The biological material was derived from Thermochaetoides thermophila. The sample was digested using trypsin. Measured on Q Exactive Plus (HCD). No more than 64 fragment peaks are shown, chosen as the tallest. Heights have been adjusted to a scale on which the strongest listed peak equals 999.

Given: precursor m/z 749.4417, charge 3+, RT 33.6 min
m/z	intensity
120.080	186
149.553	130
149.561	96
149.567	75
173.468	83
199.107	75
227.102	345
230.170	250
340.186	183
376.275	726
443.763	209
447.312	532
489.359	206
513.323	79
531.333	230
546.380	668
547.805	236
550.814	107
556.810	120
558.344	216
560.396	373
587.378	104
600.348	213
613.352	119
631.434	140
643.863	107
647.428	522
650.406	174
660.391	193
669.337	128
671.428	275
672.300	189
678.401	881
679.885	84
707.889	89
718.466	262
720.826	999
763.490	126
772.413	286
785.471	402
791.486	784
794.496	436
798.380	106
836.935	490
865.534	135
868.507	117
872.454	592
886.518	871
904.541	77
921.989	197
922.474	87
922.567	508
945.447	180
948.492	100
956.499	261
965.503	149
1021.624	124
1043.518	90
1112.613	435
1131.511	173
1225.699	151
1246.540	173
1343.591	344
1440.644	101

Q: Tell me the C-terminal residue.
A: The residue is lysine (K).

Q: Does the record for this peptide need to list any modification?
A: Yes, the peptide bears a TMT 6/10/11-plex tag on the N-terminus and a TMT 6/10/11-plex tag on K17.

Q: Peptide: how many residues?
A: Its length is 17 residues.

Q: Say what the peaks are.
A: 376.275: y1, 489.359: y2, 546.380: y3, 647.428: y4, 794.496: y5, 865.534: y6, 1021.624: y8, 558.344: b3, 671.428: b4, 785.471: b5, 886.518: b6, 1112.613: b8, 1225.699: b9, 904.541: y7-18, 868.507: b6-18, 340.186: int PEL, 120.080: immonium F, 230.170: cleaved tag

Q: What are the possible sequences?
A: (tmt)-QTVLNTPELVGAFTGLK(tmt) (0.99)

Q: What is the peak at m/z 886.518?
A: m/z 886.518 is labelled b6, which refers to the first 6 residues (QTVLNT), charge 1+.

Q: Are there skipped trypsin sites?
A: No missed cleavages.

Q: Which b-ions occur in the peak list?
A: b3, b4, b5, b6, b8 and b9.